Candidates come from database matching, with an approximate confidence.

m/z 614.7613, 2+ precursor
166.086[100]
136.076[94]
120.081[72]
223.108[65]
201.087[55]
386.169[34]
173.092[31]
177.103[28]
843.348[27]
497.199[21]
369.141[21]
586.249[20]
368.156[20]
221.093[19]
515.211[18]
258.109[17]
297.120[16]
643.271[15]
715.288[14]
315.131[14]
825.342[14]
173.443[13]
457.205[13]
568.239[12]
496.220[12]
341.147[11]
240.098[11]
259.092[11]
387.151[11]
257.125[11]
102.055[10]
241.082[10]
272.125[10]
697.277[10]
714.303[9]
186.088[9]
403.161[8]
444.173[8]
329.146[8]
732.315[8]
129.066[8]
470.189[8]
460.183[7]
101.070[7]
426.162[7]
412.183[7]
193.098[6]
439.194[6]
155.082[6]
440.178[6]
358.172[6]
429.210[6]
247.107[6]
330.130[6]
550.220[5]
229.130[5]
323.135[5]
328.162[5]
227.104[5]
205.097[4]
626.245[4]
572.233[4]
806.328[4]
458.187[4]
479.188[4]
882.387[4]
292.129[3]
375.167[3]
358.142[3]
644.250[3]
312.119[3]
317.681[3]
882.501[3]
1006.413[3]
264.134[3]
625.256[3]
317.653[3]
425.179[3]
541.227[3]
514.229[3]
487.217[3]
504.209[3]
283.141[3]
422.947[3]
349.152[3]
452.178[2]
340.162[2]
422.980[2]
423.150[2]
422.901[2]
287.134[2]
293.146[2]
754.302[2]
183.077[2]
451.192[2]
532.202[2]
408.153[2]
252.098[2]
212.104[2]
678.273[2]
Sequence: AEAGGAEEQYGF
Match probability: 0.99
Modified residues: none | Formula: C53H73N13O21 | Precursor mass error: +3.0 ppm | Bond coverage: 10 of 11 | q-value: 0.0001 | Protein match: Microtubule-associated protein 1B (MAP1B, P46821) | Residues: 1053-1064 | Precursor neutral mass: 1227.508 Da
What each peak is:
166.086 → y1
136.076 → Imm-Y
120.081 → Imm-F
223.108 → y2
201.087 → b2
386.169 → b5
173.092 → a2
843.348 → b9
497.199 → y4-NH3
369.141 → internal-EEQ-H2O
586.249 → b7
368.156 → b5-H2O
221.093 → internal-YG
258.109 → internal-EQ
643.271 → y5
715.288 → b8
315.131 → internal-EAGG
825.342 → b9-H2O
457.205 → b6
568.239 → b7-H2O
496.220 → y4-H2O
240.098 → internal-EQ-H2O
259.092 → internal-EE
387.151 → internal-EEQ
257.125 → internal-AGGA
102.055 → Imm-E
241.082 → internal-EE-H2O
272.125 → b3
697.277 → b8-H2O
186.088 → internal-AGG
329.146 → b4
129.066 → internal-AG
101.070 → Imm-Q
193.098 → internal-YG-CO
439.194 → b6-H2O
358.172 → a5
429.210 → a6
330.130 → internal-AEE
205.097 → y2-H2O
626.245 → y5-NH3
458.187 → internal-AEEQ
292.129 → internal-QY
312.119 → internal-AEE-H2O
1006.413 → b10
264.134 → internal-QY-CO
514.229 → y4
349.152 → internal-QYG
754.302 → y6-H2O
183.077 → b2-H2O

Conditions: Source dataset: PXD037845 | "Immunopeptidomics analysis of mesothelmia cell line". The sample originates from Homo sapiens. Enzyme field: none; sample not digested. The peptides were measured on Orbitrap Fusion.